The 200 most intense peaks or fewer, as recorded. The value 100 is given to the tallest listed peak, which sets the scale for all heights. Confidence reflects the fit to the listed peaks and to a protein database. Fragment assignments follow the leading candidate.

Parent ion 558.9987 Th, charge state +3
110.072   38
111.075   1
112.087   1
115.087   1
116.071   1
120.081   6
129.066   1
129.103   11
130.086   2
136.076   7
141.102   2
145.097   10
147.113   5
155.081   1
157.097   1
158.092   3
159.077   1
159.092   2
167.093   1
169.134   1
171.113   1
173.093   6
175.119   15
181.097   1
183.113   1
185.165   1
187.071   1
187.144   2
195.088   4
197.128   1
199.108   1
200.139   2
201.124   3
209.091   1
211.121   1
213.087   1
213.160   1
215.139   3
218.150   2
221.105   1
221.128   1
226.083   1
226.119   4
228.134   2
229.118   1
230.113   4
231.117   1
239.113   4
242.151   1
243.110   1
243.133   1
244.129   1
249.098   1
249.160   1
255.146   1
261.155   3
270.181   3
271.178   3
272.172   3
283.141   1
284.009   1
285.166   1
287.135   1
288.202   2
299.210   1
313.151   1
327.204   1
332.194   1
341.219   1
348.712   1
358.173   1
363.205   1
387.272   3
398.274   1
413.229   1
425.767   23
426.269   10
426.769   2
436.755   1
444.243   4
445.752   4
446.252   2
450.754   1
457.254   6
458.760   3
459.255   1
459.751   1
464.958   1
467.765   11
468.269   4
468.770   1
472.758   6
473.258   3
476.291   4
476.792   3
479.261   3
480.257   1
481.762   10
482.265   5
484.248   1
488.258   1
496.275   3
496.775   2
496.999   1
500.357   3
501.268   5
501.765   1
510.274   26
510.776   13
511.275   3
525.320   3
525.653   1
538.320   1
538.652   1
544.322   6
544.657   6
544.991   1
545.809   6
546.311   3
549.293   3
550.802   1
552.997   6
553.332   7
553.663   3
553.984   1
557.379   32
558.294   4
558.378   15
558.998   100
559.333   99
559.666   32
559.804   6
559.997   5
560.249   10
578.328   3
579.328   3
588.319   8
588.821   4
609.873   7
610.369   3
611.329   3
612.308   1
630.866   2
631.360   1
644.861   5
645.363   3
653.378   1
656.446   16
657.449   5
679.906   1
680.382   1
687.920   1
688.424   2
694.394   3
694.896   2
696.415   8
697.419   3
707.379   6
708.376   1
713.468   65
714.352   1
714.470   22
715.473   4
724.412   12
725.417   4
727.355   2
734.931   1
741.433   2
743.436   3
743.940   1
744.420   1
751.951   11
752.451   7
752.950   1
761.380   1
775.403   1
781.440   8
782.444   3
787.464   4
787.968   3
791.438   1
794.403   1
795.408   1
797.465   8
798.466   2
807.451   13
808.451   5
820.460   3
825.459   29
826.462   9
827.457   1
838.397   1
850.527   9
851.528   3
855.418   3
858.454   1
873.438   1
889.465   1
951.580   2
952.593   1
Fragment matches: Imm-H at 110.072 | Imm-H isotope at 111.075 | Imm-R-NH3 at 112.087 | internal GV-CO at 129.103 | a2 at 145.097 | b2-H2O at 155.081 | internal GV at 157.097 | y1-NH3 at 158.092 | internal HG-CO at 167.093 | internal GI at 171.113 | b2 at 173.093 | y1 at 175.119 | internal LV-CO at 185.165 | internal IT-CO at 187.144 | internal HG at 195.088 | internal IT-H2O at 197.128 | internal TH-CO at 211.121 | internal LV at 213.160 | internal IT at 215.139 | internal TH-H2O at 221.105 | internal TH at 239.113 | internal VGL at 270.181 | y2-NH3 at 271.178 | b3-H2O at 283.141 | internal QR at 285.166 | y2 at 288.202 | internal GVGL at 327.204 | y3 at 387.272 | b8++ at 413.229 | y8++ at 425.767 | y8++ isotope at 426.269 | y8++ 2nd isotope at 426.769 | b4 at 457.254 | b9-H2O++ at 472.758 | b9-H2O++ isotope at 473.258 | y9++ at 476.291 | y9++ isotope at 476.792 | b9++ at 481.762 | b9++ isotope at 482.265 | y4 at 500.357 | b10-H2O++ at 501.268 | b10-H2O++ isotope at 501.765 | b10++ at 510.274 | b10++ isotope at 510.776 | b10++ 2nd isotope at 511.275 | b11-H2O++ at 550.802 | precursor-H2O+++ at 552.997 | precursor-H2O+++ isotope at 553.332 | precursor-H2O+++ 2nd isotope at 553.663 | y5 at 557.379 | y5 isotope at 558.378 | precursor+++ at 558.998 | precursor+++ isotope at 559.333 | precursor+++ 2nd isotope at 559.666 | precursor+++ 3rd isotope at 559.997 | b12++ at 588.319 | b12++ isotope at 588.821 | y12++ at 609.873 | y12++ isotope at 610.369 | b6 at 611.329 | b13++ at 644.861 | b13++ isotope at 645.363 | y6 at 656.446 | y6 isotope at 657.449 | y13++ at 687.920 | b14++ at 694.394 | b14++ isotope at 694.896 | a7 at 696.415 | a7 isotope at 697.419 | b7-NH3 at 707.379 | b7-NH3 isotope at 708.376 | y7 at 713.468 | y7 isotope at 714.470 | y7 2nd isotope at 715.473 | b7 at 724.412 | b7 isotope at 725.417 | y14-NH3++ at 743.436 | y14-NH3++ isotope at 743.940 | y14++ at 751.951 | y14++ isotope at 752.451 | y14++ 2nd isotope at 752.950 | y15++ at 787.464 | y15++ isotope at 787.968 | a8 at 797.465 | a8 isotope at 798.466 | b8-H2O at 807.451 | b8-H2O isotope at 808.451 | b8 at 825.459 | b8 isotope at 826.462 | y8 at 850.527 | y8 isotope at 851.528 | y9 at 951.580
Sequences that fit:
1. TAQRPGITHGVGLVLR	near certain
Modified residues: none; Molecular formula: C73H127N25O20; Monoisotopic mass: 1673.9689 Da; Measured neutral mass: 1673.974 Da; Order taken from the database: P5-G6

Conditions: Sample: Homo sapiens. Precursors were fragmented using HCD.